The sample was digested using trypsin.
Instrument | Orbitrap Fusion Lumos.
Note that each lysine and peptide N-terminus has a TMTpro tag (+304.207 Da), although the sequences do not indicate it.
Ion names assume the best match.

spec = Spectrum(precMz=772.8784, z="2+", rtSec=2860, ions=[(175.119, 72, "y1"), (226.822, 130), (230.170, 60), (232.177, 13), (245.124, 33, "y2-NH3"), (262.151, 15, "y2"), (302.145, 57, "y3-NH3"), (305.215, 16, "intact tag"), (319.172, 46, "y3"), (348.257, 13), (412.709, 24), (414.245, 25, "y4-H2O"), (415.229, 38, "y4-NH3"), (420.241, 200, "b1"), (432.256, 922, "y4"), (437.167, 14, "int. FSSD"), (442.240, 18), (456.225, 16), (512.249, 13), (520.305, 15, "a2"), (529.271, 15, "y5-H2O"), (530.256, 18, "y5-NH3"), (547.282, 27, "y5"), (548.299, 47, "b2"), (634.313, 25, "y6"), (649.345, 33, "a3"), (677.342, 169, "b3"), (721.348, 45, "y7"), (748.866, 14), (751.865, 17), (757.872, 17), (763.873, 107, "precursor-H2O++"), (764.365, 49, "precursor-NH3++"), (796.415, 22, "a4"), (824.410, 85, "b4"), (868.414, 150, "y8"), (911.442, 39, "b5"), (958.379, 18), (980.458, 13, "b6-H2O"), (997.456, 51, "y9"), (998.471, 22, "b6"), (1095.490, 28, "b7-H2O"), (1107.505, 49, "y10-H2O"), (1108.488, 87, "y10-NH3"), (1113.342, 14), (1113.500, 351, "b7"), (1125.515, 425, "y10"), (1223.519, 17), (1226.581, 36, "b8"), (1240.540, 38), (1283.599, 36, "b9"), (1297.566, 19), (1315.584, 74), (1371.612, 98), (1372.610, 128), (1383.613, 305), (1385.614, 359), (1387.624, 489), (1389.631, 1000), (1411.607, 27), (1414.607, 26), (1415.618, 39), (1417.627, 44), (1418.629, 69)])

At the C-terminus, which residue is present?
It is arginine (R).

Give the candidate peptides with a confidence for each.
  DQEFSSDLGSR, probability 0.99

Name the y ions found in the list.
y1, y2, y3, y4, y5, y6, y7, y8, y9 and y10.